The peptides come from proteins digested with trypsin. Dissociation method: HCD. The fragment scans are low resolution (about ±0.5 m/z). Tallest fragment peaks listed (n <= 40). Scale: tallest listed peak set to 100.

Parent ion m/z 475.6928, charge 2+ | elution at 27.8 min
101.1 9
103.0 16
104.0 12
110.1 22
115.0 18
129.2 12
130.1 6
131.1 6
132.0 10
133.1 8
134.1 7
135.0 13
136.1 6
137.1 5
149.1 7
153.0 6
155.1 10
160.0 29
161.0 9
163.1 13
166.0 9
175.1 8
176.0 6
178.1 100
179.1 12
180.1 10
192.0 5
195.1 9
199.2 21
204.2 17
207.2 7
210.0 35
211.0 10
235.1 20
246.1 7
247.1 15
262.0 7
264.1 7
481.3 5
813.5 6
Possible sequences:
#1 HNGYC(cam)DGK (tentative)
Neutral mass: 949.371 Da
Fragment assignments:
101.1 9 ?
103.0 16 ?
104.0 12 ?
110.1 22 ?
115.0 18 ?
129.2 12 y1-H2O
130.1 6 ?
131.1 6 ?
132.0 10 ?
133.1 8 ?
134.1 7 ?
135.0 13 ?
136.1 6 ?
137.1 5 ?
149.1 7 ?
153.0 6 ?
155.1 10 ?
160.0 29 ?
161.0 9 ?
163.1 13 ?
166.0 9 ?
175.1 8 ?
176.0 6 ?
178.1 100 ?
179.1 12 ?
180.1 10 ?
192.0 5 ?
195.1 9 ?
199.2 21 ?
204.2 17 y2
207.2 7 ?
210.0 35 ?
211.0 10 ?
235.1 20 b2-NH3
246.1 7 ?
247.1 15 ?
262.0 7 ?
264.1 7 ?
481.3 5 ?
813.5 6 y7